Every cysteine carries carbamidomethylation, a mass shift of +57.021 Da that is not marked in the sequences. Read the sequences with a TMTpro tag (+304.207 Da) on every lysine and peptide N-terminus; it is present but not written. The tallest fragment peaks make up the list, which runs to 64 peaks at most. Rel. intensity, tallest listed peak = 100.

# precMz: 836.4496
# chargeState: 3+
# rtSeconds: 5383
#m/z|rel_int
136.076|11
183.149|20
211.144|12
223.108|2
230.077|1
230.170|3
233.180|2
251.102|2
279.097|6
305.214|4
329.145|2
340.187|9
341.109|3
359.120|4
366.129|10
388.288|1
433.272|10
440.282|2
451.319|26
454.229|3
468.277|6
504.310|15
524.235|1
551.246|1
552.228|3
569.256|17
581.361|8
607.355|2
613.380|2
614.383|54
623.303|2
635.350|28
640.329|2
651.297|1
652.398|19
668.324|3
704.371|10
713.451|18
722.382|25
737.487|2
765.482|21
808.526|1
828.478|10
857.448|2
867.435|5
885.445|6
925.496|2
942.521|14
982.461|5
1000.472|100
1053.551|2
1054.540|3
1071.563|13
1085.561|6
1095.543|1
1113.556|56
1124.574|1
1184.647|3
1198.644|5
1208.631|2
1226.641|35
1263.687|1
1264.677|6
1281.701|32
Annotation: y1 (451.319) | y2 (614.383) | y3 (713.451) | y4 (828.478) | y5 (942.521) | y6 (1071.563) | y7 (1184.647) | y8 (1281.701) | b1 (433.272) | b2 (504.310) | b3 (635.350) | b4 (722.382) | b5 (885.445) | b6 (1000.472) | b7 (1113.556) | b8 (1226.641) | y5-NH3 (925.496) | y6-H2O (1053.551) | y6-NH3 (1054.540) | y8-H2O (1263.687) | y8-NH3 (1264.677) | b4-H2O (704.371) | b5-H2O (867.435) | b6-H2O (982.461) | b7-H2O (1095.543) | b8-H2O (1208.631) | a3 (607.355) | a5 (857.448) | a7 (1085.561) | a8 (1198.644) | int(LP-CO) (183.149) | int(LP) (211.144) | int(SY-CO) (223.108) | int(ND) (230.077) | int(SY) (251.102) | int(YD) (279.097) | int(NDV) (329.145) | int(PIE) (340.187) | int(END-H2O) (341.109) | int(END) (359.120) | int(SYD) (366.129) | int(PIEN) (454.229) | int(PIEND) (569.256) | int(PIENDV) (668.324) | imm(Y) (136.076) | whole tag (305.214)
Sequences that fit:
* QAMSYDLLPIENDVYK (0.99)
Modified residues: only the fixed ones
Chemical formula: C101[13C]14H181N21[15N]4O34S
Explained intensity: 88%
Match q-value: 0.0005
Taxon: Rattus norvegicus

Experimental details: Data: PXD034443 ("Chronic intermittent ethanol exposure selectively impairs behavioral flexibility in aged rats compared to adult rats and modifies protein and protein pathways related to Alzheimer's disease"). organism=Rattus norvegicus. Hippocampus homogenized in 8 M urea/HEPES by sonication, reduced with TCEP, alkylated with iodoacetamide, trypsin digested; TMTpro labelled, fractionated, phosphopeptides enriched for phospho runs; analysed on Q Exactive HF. The sample: material: hippocampus; time: young adult (8 weeks old at start); tmt mix: ethanol gavage and water gavage rats; fraction: 24. The protein sample was treated with trypsin for digestion. MS instrument: Q Exactive HF.